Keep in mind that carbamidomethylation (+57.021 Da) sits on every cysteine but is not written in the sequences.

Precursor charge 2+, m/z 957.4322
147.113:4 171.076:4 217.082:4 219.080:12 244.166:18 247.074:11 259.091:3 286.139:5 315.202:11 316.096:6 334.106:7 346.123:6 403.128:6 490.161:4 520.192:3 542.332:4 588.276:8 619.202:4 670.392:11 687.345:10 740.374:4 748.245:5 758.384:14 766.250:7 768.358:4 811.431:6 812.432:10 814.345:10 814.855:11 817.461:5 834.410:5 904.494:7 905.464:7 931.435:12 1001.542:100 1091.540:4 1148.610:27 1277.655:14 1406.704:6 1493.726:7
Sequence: DMSSSEEFPSFGAQVAPK - 0.99
PTMs: none
Intensity explained: 73%
Protein: Vigilin (HDLBP, Q00341)
Location: 1243-1260
Measured neutral mass: 1912.850 Da
Order not fixed by the main ion series: D1-M2, G12-A13, Q14-V15
Assigned peaks: 147.113 [y1], 217.082 [SE internal], 219.080 [a2], 244.166 [y2], 247.074 [b2], 259.091 [EE internal], 315.202 [y3], 316.096 [b3-H2O], 334.106 [b3], 346.123 [SEE internal], 403.128 [b4-H2O], 490.161 [b5-H2O], 542.332 [y5], 588.276 [PSFGAQ internal], 619.202 [b6-H2O], 670.392 [y7], 748.245 [b7-H2O], 766.250 [b7], 817.461 [y8], 904.494 [y9], 1001.542 [y10], 1148.610 [y11], 1277.655 [y12], 1406.704 [y13], 1493.726 [y14]

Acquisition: Organism(s): Homo sapiens. Recorded for this sample: run type: fraction series; strain: MHCC97H; material: cells; health: hepatocellular carcinoma; method: Q Exactive, data-dependent LC-MS/MS; fraction: fraction 2. The peptide ions were fragmented by HCD.